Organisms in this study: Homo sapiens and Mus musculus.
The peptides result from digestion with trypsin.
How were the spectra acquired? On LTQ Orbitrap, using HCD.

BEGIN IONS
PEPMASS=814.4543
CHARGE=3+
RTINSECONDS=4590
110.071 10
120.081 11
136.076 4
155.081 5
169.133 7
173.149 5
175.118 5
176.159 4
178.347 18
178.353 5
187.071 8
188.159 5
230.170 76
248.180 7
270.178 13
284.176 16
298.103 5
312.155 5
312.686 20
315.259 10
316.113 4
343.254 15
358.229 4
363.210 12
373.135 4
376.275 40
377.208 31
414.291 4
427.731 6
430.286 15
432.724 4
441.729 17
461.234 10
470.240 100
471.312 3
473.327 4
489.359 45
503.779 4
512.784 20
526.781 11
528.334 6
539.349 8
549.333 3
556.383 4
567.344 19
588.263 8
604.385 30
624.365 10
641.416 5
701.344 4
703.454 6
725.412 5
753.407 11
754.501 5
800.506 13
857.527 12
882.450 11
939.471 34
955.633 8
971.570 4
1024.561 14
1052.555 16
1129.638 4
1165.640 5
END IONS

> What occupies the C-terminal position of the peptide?
Lysine (K)

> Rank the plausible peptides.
{"(tmt)-LSHGEEGIIFGTNGPVDLK(tmt)": "99%"}

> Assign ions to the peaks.
imm H (110.071), imm F (120.081), int GP (155.081), int GE (187.071), whole tag (230.170), b(3) 2+ (284.176), int GEE-H2O (298.103), int PVD (312.155), b(4) 2+ (312.686), a(1) (315.259), int GEE (316.113), b(1) (343.254), int GEEG (373.135), y(1) (376.275), b(5) 2+ (377.208), b(2) (430.286), b(6)-H2O 2+ (432.724), b(6) 2+ (441.729), b(7)-H2O 2+ (461.234), b(7) 2+ (470.240), y(2) (489.359), b(8) 2+ (526.781), a(3) (539.349), b(3)-H2O (549.333), b(3) (567.344), y(3) (604.385), b(4) (624.365), y(4) (703.454), a(5) (725.412), b(5) (753.407), y(5) (800.506), y(6) (857.527), b(6) (882.450), b(7) (939.471), y(7) (971.570), a(8) (1024.561), b(8) (1052.555), y(9) (1129.638), b(9) (1165.640)

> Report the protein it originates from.
Caspase-3 (CASP3, P42574, Homo sapiens), residues 119 to 137.

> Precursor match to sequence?
Calc. m/z 814.4529, error +1.8 ppm.